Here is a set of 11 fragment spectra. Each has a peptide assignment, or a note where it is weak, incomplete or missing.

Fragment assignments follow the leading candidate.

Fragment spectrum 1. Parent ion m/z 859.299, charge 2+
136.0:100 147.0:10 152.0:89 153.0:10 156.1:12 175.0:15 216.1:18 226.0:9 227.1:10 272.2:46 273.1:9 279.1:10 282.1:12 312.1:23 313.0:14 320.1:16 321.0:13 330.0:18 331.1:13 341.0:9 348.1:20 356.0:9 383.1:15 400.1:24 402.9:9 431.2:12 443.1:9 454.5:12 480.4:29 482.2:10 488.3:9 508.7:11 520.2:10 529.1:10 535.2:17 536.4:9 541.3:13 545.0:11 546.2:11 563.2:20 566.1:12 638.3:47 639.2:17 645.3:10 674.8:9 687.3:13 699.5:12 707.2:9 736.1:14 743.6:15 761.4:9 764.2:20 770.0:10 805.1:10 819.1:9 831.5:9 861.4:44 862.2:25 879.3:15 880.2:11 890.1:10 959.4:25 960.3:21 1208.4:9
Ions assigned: immonium Y at 136.0; y6-98 at 638.3; y2 at 272.2; y9-98 at 959.4; b4-98 at 400.1; y8 at 960.3; b5-98 at 563.2; b2 at 216.1; y4-17 at 535.2; y5 at 639.2; y1 at 175.0; y5-98 at 541.3; b3 at 331.1
First choice: SQDS(ph)YPGS(ph)PSLS(ph)PR
Confidence in the match: fairly high
Explained intensity: 34% | Source protein: Ran-binding protein 10 (Ranbp10, Q6VN19) | Protein positions: 358-371 | Measured neutral mass: 1716.583 Da | Residues whose order the peaks leave open: S1-Q2, S4-P6, G7-P9, S10-S12

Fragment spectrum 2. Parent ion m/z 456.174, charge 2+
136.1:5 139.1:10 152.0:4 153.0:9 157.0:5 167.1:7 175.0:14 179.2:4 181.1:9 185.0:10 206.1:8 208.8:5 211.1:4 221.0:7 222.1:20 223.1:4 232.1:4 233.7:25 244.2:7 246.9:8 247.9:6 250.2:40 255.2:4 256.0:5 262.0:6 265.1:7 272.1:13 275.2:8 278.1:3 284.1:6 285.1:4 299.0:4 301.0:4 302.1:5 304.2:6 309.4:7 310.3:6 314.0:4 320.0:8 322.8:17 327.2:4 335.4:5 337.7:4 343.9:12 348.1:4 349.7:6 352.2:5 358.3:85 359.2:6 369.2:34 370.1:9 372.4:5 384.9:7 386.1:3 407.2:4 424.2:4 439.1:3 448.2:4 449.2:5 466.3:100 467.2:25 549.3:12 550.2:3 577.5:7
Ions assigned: y4 at 466.3; y3 at 369.2; y4 iso1 at 467.2; y4(2+) at 233.7; y1 at 175.0; y2 at 272.1; y5-98 at 549.3; y3 iso1 at 370.1; y5-98(2+) at 275.2; b2-18 at 246.9; b2-98 at 167.1; b2 at 265.1; b3-98 at 348.1; y5-98 iso1 at 550.2
First choice: S(ph)PT(ph)PPPR
Confidence in the match: high
Explained intensity: 39% | Source protein: Serine/arginine repetitive matrix protein 1 (Srrm1, Q52KI8) | Protein positions: 591-597 | Measured neutral mass: 910.333 Da | Residues whose order the peaks leave open: S1-P2

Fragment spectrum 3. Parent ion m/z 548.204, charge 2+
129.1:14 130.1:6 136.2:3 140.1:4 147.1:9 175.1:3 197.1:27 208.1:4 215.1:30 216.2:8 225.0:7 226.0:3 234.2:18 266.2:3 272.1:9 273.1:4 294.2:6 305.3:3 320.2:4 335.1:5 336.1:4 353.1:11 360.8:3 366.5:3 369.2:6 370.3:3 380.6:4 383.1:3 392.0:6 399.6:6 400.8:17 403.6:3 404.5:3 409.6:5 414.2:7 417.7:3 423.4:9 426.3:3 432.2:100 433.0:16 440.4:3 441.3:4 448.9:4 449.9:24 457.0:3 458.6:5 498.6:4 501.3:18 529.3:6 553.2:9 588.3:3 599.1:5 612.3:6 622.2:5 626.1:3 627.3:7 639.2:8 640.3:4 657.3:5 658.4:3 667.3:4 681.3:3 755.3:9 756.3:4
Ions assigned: y4 at 432.2; a2 at 215.1; y5-98 at 501.3; y2 at 234.2; y1-18 at 129.1; y1 at 147.1; y7-98 at 755.3; y4-18 at 414.2; b3-18 at 392.0; y3 at 335.1; y7-98 iso1 at 756.3; y6-98 at 588.3
First choice: EIS(ph)SS(ph)PTSK
Confidence in the match: fairly high
Explained intensity: 42% | Source protein: Serine/arginine repetitive matrix protein 2 (Srrm2, Q8BTI8) | Protein positions: 450-458 | Measured neutral mass: 1094.393 Da | Residues whose order the peaks leave open: E1-S5

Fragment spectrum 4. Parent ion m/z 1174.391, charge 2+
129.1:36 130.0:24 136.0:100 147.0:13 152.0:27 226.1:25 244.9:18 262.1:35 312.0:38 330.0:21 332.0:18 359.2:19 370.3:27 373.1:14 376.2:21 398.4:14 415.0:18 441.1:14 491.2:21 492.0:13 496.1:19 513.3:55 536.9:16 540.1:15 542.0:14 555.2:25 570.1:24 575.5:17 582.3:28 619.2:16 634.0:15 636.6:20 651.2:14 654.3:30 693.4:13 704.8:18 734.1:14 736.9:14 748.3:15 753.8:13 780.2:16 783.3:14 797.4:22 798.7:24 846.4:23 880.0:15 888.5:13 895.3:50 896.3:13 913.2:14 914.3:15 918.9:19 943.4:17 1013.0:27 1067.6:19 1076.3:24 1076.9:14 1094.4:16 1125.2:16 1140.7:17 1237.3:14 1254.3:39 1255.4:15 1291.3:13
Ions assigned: immonium Y at 136.0; b4 at 513.3; a1 at 129.1; y2 at 262.1; y5 at 654.3; b5-98 at 582.3; a3 at 370.3; y3 at 376.2; y4 at 491.2; b10-98(2+) at 619.2; b3 at 398.4; y1 at 147.0
First choice: RQIDS(ph)S(ph)EDEDDEDYDNDK
Confidence in the match: low
Close rivals: RQIDS(ph)SEDEDDEDY(ph)DNDK [very low]; RQIDSS(ph)EDEDDEDY(ph)DNDK [very low]
These differ only in where the modification sits.
Source protein: Chromodomain-helicase-DNA-binding protein 1 (Chd1, P40201) | Protein positions: 210-227 | Measured neutral mass: 2346.767 Da

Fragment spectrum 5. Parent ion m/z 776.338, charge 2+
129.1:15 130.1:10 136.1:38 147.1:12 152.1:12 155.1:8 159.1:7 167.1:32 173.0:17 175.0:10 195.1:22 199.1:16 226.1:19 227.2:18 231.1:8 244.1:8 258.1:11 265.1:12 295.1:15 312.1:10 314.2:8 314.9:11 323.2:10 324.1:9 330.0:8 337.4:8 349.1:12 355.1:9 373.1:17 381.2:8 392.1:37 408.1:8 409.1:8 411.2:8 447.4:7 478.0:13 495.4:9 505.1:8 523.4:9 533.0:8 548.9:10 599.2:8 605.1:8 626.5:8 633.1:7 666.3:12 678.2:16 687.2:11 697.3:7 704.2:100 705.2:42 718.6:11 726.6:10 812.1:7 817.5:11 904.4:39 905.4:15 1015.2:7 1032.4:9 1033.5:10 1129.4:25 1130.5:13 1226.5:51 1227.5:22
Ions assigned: y6 at 704.2; y6 iso1 at 705.2; y8 at 904.4; y10 at 1129.4; y8 iso1 at 905.4; y10 iso1 at 1130.5; y4 at 478.0; y3 at 349.1; y6-17 at 687.2; y1 at 175.0; y9 at 1032.4; y2-18 at 244.1; b2 at 159.1; y12(2+) at 697.3
First choice: GTPS(ph)PQSIPEESSR
Confidence in the match: fairly high
Explained intensity: 32% | Source protein: Kinesin-like protein KIF13A (Kif13a, Q9EQW7) | Protein positions: 1630-1643 | Measured neutral mass: 1550.661 Da | Residues whose order the peaks leave open: G1-T2, P3-S4, S7-I8, P9-E10

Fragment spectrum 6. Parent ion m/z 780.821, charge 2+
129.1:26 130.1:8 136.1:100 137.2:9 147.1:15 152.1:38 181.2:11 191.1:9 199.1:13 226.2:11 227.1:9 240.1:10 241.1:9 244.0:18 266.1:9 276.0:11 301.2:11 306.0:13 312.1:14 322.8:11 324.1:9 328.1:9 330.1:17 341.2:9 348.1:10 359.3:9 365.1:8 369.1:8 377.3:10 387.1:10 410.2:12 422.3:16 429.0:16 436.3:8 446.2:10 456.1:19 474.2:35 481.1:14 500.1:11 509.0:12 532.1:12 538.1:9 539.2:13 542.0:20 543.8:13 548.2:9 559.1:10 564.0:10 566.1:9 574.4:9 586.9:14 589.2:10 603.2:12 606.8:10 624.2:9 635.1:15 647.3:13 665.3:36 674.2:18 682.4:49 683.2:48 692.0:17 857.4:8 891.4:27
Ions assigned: y4 at 474.2; a1 or y1-18 at 129.1; y1 at 147.1; b2-18 at 306.0; y5 at 603.2; b4-98 at 410.2; b2-98 at 226.2; y3 at 377.3; b5-18 at 589.2; b2 at 324.1
First choice: RS(ph)PSVSS(ph)PEPTEK
Confidence in the match: very low
Close rivals: RS(ph)PSVS(ph)SPEPTEK [very low]; RSPSVS(ph)S(ph)PEPTEK [very low]; RSPS(ph)VSS(ph)PEPTEK [very low]
These differ only in where the modification sits.
Source protein: Serine/arginine repetitive matrix protein 2 (Srrm2, Q8BTI8) | Protein positions: 1682-1694 | Measured neutral mass: 1559.627 Da

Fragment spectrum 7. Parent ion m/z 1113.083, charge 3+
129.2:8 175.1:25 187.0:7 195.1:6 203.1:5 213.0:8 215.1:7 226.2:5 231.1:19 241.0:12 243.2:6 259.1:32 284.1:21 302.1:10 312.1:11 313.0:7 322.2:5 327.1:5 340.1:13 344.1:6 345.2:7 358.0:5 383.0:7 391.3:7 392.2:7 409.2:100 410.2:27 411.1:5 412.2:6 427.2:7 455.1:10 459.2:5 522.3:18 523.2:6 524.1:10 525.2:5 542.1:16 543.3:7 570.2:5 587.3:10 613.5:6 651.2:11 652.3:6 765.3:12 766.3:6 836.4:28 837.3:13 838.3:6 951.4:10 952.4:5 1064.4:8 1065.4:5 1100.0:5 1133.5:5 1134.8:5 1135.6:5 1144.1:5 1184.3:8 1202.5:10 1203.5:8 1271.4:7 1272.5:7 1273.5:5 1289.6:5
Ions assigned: none
First choice: not identified
Measured neutral mass: 3336.227 Da

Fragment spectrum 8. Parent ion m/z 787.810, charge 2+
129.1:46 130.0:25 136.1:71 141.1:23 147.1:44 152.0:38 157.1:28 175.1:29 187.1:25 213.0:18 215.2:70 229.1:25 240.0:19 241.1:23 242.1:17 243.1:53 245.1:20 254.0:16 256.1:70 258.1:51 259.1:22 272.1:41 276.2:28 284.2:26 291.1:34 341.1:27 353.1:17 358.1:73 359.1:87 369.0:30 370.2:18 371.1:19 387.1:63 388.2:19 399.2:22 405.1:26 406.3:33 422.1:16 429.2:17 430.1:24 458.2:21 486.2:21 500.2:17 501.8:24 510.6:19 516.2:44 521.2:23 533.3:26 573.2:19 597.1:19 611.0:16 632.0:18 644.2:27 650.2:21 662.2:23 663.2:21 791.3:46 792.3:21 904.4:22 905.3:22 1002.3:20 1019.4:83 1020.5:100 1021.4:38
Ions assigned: b4-98 at 359.1; y8 at 1019.4; y6 at 791.3; y1-18 at 129.1; y1 at 147.1; b3-98 at 272.1; b2-98 at 157.1; y2 at 276.2; y5-18 at 644.2; y4 at 533.3; y3 at 405.1; y5 at 662.2; y7 at 904.4; y6 iso1 at 792.3; b5-98 at 458.2; b6-98 at 573.2
First choice: SS(ph)DSVDIEEQEEK
Confidence in the match: low
Close rivals: S(ph)SDSVDIEEQEEK [very low]; SSDS(ph)VDIEEQEEK [very low]
These differ only in where the modification sits.
Source protein: Telomere-associated protein RIF1 (Rif1, Q6PR54) | Protein positions: 1562-1574 | Measured neutral mass: 1573.605 Da

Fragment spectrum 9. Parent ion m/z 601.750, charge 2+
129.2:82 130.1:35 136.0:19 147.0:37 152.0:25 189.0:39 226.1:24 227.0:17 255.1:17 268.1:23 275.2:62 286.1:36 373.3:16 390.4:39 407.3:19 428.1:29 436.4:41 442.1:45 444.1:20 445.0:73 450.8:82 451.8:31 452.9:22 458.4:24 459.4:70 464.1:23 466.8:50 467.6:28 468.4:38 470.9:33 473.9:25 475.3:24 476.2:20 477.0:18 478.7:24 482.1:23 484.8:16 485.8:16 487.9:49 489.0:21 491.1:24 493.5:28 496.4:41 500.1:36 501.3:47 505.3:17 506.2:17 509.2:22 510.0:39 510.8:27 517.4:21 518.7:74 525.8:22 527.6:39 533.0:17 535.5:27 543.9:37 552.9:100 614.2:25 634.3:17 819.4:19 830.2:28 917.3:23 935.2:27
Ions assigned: precursor-98(2+) at 552.9; y1-18 at 129.2; y2 at 275.2; y3 at 390.4; a2 at 189.0; y1 at 147.0; b3-98 at 286.1; b8-98 at 830.2; y7 at 819.4; y5 at 634.3; y4 at 505.3
First choice: SES(ph)GKEDDKK
Confidence in the match: fairly high
Close rivals: S(ph)ESGKEDDKK [very low]
These differ only in where the modification sits.
Explained intensity: 23% | Source protein: Translocation protein SEC62 (Sec62, Q8BU14) | Protein positions: 115-124 | Measured neutral mass: 1201.485 Da | Residues whose order the peaks leave open: S1-S3, G4-K5

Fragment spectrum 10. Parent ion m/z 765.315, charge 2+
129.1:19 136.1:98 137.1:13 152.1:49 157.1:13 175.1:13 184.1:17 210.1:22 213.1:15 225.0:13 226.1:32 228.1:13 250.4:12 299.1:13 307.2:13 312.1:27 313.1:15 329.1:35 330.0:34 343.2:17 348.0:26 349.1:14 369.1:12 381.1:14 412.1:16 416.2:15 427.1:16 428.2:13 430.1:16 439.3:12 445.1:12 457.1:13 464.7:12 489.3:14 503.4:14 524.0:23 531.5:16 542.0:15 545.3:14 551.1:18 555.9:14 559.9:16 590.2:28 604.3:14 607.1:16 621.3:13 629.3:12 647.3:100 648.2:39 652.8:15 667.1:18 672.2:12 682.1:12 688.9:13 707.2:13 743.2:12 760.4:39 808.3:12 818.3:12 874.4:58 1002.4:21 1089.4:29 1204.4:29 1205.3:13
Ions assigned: y7 at 647.3; y9 at 874.4; y7 iso1 at 648.2; y8 at 760.4; y3 at 329.1; y11 at 1089.4; y12 at 1204.4; y6 at 590.2; y3-17 at 312.1; y10 at 1002.4; b5-98 at 430.1; y4 at 416.2; y11(2+) at 545.3; b3-98 at 228.1; y1 at 175.1; y12 iso1 at 1205.3; y1-18 at 157.1; y7-18 at 629.3; b7-98 at 672.2
First choice: S(ph)TGDSQNLGSSSPGR
Confidence in the match: medium
Close rivals: ST(ph)GDSQNLGSSSPGR [very low]
These differ only in where the modification sits.
Source protein: Growth arrest-specific protein 7 (Gas7, Q60780) | Protein positions: 97-111 | Measured neutral mass: 1528.615 Da

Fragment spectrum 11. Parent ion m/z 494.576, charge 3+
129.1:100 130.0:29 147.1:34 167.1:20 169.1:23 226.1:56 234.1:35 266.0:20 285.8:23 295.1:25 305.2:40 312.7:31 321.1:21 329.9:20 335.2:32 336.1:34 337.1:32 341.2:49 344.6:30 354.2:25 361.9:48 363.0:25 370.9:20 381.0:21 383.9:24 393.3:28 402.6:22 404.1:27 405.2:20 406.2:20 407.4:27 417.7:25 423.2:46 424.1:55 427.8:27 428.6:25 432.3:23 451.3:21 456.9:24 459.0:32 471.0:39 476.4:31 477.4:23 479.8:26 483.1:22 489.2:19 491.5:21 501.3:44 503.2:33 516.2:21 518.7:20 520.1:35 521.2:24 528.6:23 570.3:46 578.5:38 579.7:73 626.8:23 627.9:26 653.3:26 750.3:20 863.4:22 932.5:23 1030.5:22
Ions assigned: y1-18 at 129.1; b2 at 226.1; y5 at 501.3; y3 at 305.2; y2 at 234.1; y1 at 147.1; y4 at 404.1; b3 at 354.2; y6-98(2+) at 285.8; y9(2+) at 516.2; b4 at 451.3; b8(2+) at 491.5; y7-17 at 750.3
First choice: KPKPS(ph)PVS(ph)PVASK
Confidence in the match: high
Explained intensity: 24% | Source protein: E3 ubiquitin-protein ligase RNF213 (Rnf213, E9Q555) | Protein positions: 267-279 | Measured neutral mass: 1480.706 Da | Residues whose order the peaks leave open: K1-P2, S5-S8

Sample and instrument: Derived from Mus musculus. Instrument: Orbitrap Fusion Lumos. Fragments were measured at unit resolution, so match them within 0.5 m/z.